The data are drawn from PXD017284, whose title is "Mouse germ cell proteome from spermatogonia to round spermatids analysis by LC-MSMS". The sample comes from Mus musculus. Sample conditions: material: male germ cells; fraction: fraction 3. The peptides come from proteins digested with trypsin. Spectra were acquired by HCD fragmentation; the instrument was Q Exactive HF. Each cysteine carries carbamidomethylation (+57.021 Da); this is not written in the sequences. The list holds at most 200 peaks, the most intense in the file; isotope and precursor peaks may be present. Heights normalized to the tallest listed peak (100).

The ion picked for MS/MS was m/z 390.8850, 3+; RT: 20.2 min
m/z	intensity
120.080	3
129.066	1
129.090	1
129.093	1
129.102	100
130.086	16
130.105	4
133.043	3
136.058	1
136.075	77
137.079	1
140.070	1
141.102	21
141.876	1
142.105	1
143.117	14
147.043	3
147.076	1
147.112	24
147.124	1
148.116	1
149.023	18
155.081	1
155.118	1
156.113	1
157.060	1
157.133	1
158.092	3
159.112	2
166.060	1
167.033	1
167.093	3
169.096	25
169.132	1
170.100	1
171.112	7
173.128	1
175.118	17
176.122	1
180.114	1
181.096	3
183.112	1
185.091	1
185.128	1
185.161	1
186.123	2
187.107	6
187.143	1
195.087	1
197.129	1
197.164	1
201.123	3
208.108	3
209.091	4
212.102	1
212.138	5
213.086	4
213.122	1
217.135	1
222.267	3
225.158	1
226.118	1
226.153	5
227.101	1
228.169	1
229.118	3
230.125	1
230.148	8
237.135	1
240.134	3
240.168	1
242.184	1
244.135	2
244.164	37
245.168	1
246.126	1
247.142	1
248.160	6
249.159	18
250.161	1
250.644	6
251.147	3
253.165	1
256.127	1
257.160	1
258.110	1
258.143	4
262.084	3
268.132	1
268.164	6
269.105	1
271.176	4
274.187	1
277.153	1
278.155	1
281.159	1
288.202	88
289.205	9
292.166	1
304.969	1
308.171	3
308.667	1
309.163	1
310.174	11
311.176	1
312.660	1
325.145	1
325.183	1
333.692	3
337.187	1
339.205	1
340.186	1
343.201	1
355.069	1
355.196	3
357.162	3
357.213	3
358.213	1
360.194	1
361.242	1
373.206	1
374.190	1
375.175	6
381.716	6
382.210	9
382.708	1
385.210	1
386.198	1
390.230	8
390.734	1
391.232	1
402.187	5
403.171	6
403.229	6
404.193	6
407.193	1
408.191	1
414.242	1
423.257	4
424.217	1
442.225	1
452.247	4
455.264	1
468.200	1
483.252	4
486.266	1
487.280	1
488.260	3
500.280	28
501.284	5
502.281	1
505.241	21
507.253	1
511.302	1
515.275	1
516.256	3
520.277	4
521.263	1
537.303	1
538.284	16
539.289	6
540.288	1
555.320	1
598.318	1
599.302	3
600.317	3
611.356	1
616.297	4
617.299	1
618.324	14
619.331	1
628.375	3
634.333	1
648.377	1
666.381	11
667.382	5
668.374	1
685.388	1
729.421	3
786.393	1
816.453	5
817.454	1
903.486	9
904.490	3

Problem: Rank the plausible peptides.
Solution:
1. PAVSSTKPDIR (prob. 99%)

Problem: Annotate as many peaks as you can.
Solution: 175.118 y1; 288.202 y2; 403.229 y3; 500.280 y4; 250.644 y4^2; 628.375 y5; 729.421 y6; 816.453 y7; 903.486 y8; 452.247 y8^2; 537.303 y10^2; 169.096 b2; 268.164 b3; 355.196 b4; 442.225 b5; 158.092 y1-NH3; 271.176 y2-NH3; 386.198 y3-NH3; 483.252 y4-NH3; 337.187 b4-H2O; 424.217 b5-H2O; 141.102 a2; 240.168 a3; 385.210 parent-NH3^3; 240.134 internal-AVS-H2O; 258.143 internal-AVS; 142.105 a2 M+1; 170.100 b2 M+1; 176.122 y1 M+1; 251.147 y4^2 M+1; 289.205 y2 M+1; 501.284 y4 M+1; 817.454 y7 M+1; 904.490 y8 M+1

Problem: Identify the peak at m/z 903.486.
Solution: The annotation at m/z 903.486 is y8, which stands for the last 8 residues (SSTKPDIR), charge 1+.